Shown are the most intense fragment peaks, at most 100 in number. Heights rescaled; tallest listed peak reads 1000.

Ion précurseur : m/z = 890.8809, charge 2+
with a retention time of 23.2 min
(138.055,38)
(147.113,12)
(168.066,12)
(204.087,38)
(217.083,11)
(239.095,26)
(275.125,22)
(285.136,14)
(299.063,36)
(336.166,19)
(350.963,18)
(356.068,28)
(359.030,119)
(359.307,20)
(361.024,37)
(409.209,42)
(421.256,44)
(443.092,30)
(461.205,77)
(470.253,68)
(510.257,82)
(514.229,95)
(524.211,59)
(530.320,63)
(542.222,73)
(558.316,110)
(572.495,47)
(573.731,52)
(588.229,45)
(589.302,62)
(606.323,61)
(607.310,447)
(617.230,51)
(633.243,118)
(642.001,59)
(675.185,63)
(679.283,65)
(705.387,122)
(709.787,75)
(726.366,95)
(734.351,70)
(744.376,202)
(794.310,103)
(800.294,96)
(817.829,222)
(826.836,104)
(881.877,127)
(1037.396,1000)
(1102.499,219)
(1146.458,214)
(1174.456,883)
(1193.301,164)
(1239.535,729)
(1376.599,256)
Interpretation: TDTSHHDQDHPTFN[Deamidated]K, probability 98%
Modified residues: deamidation on N14; Molecular formula: C74H105N23O29; Monoisotopic mass: 1779.7449 Da; Precursor error: +1.3 ppm; Protein: Alpha-1-antitrypsin (SERPINA1, P01009); Protein's organism: Homo sapiens
Marked peaks: b9 = 1037.40, b10 = 1174.46, y10 = 1239.54, y5 = 607.31, y11 = 1376.60, b14^2 = 817.83, a10 = 1146.46, y6 = 744.38, precursor-H2O^2 = 881.88, b7 = 794.31, a5 = 514.23, y6-H2O = 726.37, y4 = 510.26, internal PTFN[Deamidated] = 461.21, b5 = 542.22, b6 = 679.28, y5-H2O = 589.30, b5-H2O = 524.21, y3 = 409.21, internal HH = 275.13, internal HPT = 336.17, y1 = 147.11, b2 = 217.08

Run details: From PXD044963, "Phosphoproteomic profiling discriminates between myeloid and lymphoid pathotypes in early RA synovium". Organism: Homo sapiens. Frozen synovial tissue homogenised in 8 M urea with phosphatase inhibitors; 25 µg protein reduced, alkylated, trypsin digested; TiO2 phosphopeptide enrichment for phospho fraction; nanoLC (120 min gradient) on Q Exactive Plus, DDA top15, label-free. The sample: material: synovial tissue biopsy; clinical group: rheumatoid arthritis, myeloid pathotype; treatment: none (treatment-naive); extract: total proteome. The sample was digested using trypsin.